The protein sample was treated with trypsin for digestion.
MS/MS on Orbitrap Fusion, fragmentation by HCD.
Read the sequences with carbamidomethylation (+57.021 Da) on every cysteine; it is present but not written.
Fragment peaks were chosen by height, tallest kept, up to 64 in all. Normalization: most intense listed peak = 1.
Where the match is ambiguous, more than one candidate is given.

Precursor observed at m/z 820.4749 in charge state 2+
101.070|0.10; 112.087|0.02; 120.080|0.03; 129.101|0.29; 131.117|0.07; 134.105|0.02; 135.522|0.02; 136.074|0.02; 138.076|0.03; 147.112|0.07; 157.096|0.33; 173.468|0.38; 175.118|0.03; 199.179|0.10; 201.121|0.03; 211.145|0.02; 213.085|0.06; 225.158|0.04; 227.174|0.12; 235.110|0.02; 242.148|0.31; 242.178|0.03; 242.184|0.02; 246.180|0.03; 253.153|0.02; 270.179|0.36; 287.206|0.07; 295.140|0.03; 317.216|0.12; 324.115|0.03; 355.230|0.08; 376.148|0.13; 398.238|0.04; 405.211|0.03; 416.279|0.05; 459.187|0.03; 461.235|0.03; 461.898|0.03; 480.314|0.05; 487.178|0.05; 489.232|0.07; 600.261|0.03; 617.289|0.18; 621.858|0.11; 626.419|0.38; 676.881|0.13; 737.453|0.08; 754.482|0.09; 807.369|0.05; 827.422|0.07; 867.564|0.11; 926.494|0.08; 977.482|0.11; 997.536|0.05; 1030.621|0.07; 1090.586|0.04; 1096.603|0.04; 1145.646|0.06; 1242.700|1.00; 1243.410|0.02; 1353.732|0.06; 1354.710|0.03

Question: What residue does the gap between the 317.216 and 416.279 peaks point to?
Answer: The interval measures 99.063 and matches valine (V), residue mass 99.068.

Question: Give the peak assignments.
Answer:
  147.112 y1 +K
  246.180 y2 +V
  317.216 y3 +A
  416.279 y4 +V
  626.419 y6 +PL
  754.482 y7 +Q
  867.564 y8 +L
  1030.621 y9 +Y
  1145.646 y10 +D
  1242.700 y11 +P
  621.858 y11(2+)
  157.096 b1 +[Carbamyl]-L
  270.179 b2 +L
  398.238 b3 +Q
  737.453 y7-NH3
  1353.732 y12-NH3
  676.881 y12-H2O(2+)
  129.101 a1
  242.184 a2
  213.085 int(PD)
  242.148 int(LQ)
  376.148 int(PDY)
  405.211 int(YLQ)
  480.314 int(PLVAV)
  489.232 int(PDYL)
  617.289 int(PDYLQ)
  101.070 immonium Q
  136.074 immonium Y

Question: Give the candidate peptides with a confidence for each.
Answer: [Carbamyl]-LLQPDYLQPLVAVK 85%

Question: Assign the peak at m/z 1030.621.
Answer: Identity of m/z 1030.621: y9 - the last 9 residues (YLQPLVAVK), charge 1+.

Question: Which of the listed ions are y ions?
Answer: y1, y2, y3, y4, y6, y7, y8, y9, y10 and y11.

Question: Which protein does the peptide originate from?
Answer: Sodium/potassium-transporting ATPase subunit beta (H4Q32_012121, A0ABQ8ML33), residues 224 to 237.

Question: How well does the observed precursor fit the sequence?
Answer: Theory gives m/z 820.4745; the error is then +0.5 ppm.